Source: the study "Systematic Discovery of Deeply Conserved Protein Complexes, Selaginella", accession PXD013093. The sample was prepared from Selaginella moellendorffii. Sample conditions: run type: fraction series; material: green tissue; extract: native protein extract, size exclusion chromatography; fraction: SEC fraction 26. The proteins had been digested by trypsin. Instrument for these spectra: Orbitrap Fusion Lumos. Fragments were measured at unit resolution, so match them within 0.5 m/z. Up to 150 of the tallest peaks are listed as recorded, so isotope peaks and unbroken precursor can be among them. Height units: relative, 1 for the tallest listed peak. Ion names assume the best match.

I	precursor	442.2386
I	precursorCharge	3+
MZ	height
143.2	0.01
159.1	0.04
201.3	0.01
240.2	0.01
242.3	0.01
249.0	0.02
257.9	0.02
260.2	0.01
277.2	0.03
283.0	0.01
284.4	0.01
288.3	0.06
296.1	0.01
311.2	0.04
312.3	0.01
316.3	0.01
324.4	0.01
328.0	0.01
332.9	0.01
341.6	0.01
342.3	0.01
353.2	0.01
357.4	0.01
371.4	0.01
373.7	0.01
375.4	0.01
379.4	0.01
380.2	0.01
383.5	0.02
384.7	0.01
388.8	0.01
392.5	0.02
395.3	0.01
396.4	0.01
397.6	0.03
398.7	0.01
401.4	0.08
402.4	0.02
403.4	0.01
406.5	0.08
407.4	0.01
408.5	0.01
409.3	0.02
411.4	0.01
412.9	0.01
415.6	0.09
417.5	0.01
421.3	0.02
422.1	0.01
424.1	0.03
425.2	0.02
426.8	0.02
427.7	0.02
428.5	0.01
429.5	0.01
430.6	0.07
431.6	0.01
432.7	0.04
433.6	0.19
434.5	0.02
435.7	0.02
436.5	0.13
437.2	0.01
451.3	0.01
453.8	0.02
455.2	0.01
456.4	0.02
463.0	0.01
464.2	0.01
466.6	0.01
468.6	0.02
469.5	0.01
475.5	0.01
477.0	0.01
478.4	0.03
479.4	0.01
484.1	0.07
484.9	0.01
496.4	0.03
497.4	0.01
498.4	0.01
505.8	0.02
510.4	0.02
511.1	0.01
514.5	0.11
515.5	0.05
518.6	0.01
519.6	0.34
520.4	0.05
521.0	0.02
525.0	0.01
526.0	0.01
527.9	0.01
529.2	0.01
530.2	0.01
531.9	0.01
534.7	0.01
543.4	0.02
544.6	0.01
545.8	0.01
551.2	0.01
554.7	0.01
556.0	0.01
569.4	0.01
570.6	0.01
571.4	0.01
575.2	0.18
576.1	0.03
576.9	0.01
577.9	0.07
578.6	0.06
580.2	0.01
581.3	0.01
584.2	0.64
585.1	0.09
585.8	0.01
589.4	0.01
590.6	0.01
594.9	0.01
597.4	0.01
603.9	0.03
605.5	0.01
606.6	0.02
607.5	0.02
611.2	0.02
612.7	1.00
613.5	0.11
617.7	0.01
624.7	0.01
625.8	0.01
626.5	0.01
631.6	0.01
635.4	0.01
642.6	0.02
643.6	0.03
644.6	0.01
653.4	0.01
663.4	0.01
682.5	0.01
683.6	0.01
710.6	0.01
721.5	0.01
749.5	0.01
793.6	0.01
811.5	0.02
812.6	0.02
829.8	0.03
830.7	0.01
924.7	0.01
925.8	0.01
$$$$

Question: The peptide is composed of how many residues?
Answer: 11 amino acid residues.

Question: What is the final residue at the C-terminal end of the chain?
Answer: R = arginine.

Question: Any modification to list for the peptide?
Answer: Negative.

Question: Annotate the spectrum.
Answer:
* 401.4 = y3 +LLR
* 514.5 = y4 +L
* 643.6 = y5 +E
* 415.6 = y6(2+) +W
* 484.1 = y7(2+) +H
* 584.2 = y9(2+) +EA
* 612.7 = y10(2+) +G
* 519.6 = y8(2+) or b9(2+)
* 436.5 = p-H2O(3+)
* 402.4 = y3 13C
* 515.5 = y4 13C
* 644.6 = y5 13C

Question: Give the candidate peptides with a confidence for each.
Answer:
  TGEAHWELLLR (prob. 99%)

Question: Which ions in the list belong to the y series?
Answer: y3, y4, y5, y6, y7, y9 and y10.